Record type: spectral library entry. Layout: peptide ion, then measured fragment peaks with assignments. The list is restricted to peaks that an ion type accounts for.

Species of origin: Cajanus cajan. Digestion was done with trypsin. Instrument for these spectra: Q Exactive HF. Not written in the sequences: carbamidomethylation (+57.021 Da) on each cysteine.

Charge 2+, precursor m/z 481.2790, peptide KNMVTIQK
```
130.086 50 [y1-NH3]
147.113 60 [y1]
173.129 5 [int VT-CO]
183.113 5 [int VT-H2O]
187.144 19 [int TI-CO]
201.123 18 [int VT]
203.121 5 [int MV-CO]
215.139 8 [int TI]
218.096 18 [int NM-CO]
226.119 31 [b2-NH3]
231.117 4 [int MV]
242.150 24 [int IQ]
243.145 19 [b2]
246.091 35 [int NM]
257.161 57 [y2-H2O]
258.145 100 [y2-NH3]
275.171 54 [y2]
314.153 23 [int MVT-H2O]
332.164 33 [int MVT]
343.197 13 [int TIQ]
345.159 37 [int NMV]
356.174 8 [b3-H2O]
357.159 17 [b3-NH3]
374.185 6 [b3]
388.255 25 [y3]
445.257 7 [a4]
446.208 29 [int NMVT]
456.228 14 [b4-NH3]
472.276 14 [precursor-H2O++]
472.765 20 [precursor-NH3++]
473.254 14 [b4]
489.303 61 [y4]
556.290 18 [b5-H2O]
557.279 5 [b5-NH3]
574.303 37 [b5]
588.372 36 [y5]
659.386 6 [a6]
669.378 14 [b6-H2O]
687.383 19 [b6]
719.413 43 [y6]
815.437 7 [b7]
816.430 19 [y7-NH3]
833.456 59 [y7]
```
Posterior probability: 99%

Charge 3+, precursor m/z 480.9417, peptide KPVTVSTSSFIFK
```
130.086 42 [y1-NH3]
147.113 70 [y1]
169.134 48 [int PV-CO]
173.128 11 [int VT-CO]
183.113 14 [int VT-H2O]
197.129 53 [int PV]
201.124 22 [int VT]
207.113 13 [int SF-CO]
226.155 14 [b2]
233.165 20 [int FI-CO]
235.108 15 [int SF]
261.159 13 [int FI]
276.171 12 [y2-H2O]
294.181 100 [y2]
298.176 40 [b6-NH3++]
307.212 39 [b3-H2O]
325.224 45 [b3]
407.266 38 [y3]
408.261 57 [b4-H2O]
426.270 98 [b4]
507.328 21 [b5-H2O]
525.340 73 [b5]
554.334 34 [y4]
594.363 48 [b6-H2O]
641.366 47 [y5]
728.398 59 [y6]
829.444 16 [y7]
```
Posterior probability: 99%

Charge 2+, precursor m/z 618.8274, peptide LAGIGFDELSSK
```
130.086 8 [y1-NH3]
143.118 34 [int GI-CO]
147.113 19 [y1]
157.134 51 [a2]
171.113 8 [int GI]
185.128 48 [b2]
201.123 5 [int LS]
228.133 7 [int GIG]
242.150 63 [b3]
245.077 17 [int DE]
320.125 9 [int GFD]
321.177 33 [y3]
434.260 16 [y4]
449.166 5 [int GFDE]
563.301 24 [y5]
678.332 24 [y6]
825.401 16 [y7]
882.420 100 [y8]
995.503 8 [y9]
1052.525 32 [y10]
1123.560 8 [y11]
```
Posterior probability: 99%

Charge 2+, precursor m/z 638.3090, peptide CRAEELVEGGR
```
133.043 11 [a1]
158.092 17 [y1-NH3]
175.119 46 [y1]
272.135 14 [y3-NH3]
289.161 48 [y3]
300.111 17 [b2-NH3]
517.216 15 [b4]
517.273 13 [y5]
630.356 15 [y6]
646.261 18 [b5]
759.339 18 [b6]
759.405 13 [y7]
858.413 18 [b7]
959.479 100 [y9]
987.455 51 [b8]
1101.494 13 [b10]
```
Posterior probability: 99%

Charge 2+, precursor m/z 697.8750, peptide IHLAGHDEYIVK
```
130.086 9 [y1-NH3]
136.076 9 [Imm-Y]
147.113 20 [y1]
223.155 25 [a2]
246.182 15 [y2]
251.150 100 [b2]
293.112 2 [int EY]
364.234 33 [b3]
379.210 3 [int HLAG]
381.151 3 [int AGHD]
435.274 3 [b4]
437.214 19 [b8++]
518.746 12 [b9++]
522.327 7 [y4]
572.804 3 [y10++]
641.331 14 [y11++]
651.372 11 [y5]
744.379 3 [b7]
766.395 4 [y6]
873.423 14 [b8]
903.464 3 [y7]
960.477 17 [y8]
1008.490 8 [a9]
1031.518 35 [y9]
1036.487 30 [b9]
1144.598 34 [y10]
1149.571 8 [b10]
```
Posterior probability: 99%

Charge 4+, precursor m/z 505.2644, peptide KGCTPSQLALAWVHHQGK
```
130.086 29 [y1-NH3]
133.043 27 [Imm-C(cam)]
147.113 47 [y1]
157.134 57 [int LA-CO]
159.091 61 [Imm-W]
185.128 63 [int LA]
204.134 15 [y2]
230.129 8 [int AW-CO]
256.165 29 [int ALA]
258.124 13 [int AW]
275.124 14 [int HH]
298.212 13 [int LAL]
307.141 12 [b6-H2O++]
313.149 8 [int PSQ]
315.166 15 [y3-NH3]
319.107 11 [int GCT]
332.193 13 [y3]
371.207 11 [int LAW]
403.181 29 [int HHQ]
429.192 78 [b4-H2O]
446.232 27 [y7++]
447.202 93 [b4]
469.251 83 [y4]
481.751 57 [y8++]
538.293 46 [y9++]
573.812 44 [y10++]
606.311 96 [y5]
613.279 47 [b6-H2O]
631.289 37 [b6]
705.379 70 [y6]
759.344 100 [b7]
872.431 10 [b8]
891.459 67 [y7]
962.493 59 [y8]
1075.575 10 [y9]
```
Posterior probability: 99%